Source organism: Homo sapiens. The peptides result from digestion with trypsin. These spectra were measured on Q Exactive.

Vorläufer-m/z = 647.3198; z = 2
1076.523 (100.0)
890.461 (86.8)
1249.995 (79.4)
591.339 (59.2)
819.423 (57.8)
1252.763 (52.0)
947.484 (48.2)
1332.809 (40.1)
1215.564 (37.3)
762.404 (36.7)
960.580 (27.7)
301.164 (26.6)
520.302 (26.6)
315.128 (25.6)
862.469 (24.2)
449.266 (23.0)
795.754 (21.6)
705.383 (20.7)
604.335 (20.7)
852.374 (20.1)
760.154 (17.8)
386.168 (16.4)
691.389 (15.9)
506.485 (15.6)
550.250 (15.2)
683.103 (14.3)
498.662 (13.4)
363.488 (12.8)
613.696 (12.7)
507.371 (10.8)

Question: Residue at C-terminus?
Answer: A, alanine.

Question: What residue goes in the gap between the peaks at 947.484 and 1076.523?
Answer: Here the gap is 129.039, a match for glutamate (E) with its residue mass of 129.043.

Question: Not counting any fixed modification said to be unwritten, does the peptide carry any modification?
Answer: Yes, namely a TMTpro tag on the N-terminus.

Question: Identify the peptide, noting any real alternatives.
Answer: [TMTpro]-GSAAGGGGAGEQA (prob. 99%)

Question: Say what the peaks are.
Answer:
- 1076.523: b11
- 890.461: b9
- 591.339: b4
- 819.423: b8
- 947.484: b10
- 762.404: b7
- 520.302: b3
- 315.128: int(GEQ)
- 862.469: a9
- 449.266: b2
- 705.383: b6
- 386.168: y4-18

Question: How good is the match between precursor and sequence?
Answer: The calculated value is m/z 647.3214, and the resulting error is -2.4 ppm.

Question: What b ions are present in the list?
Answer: b2, b3, b4, b6, b7, b8, b9, b10 and b11.

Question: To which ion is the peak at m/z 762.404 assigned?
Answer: For m/z 762.404, the assignment is b7: the first 7 residues (GSAAGGG), charge 1+.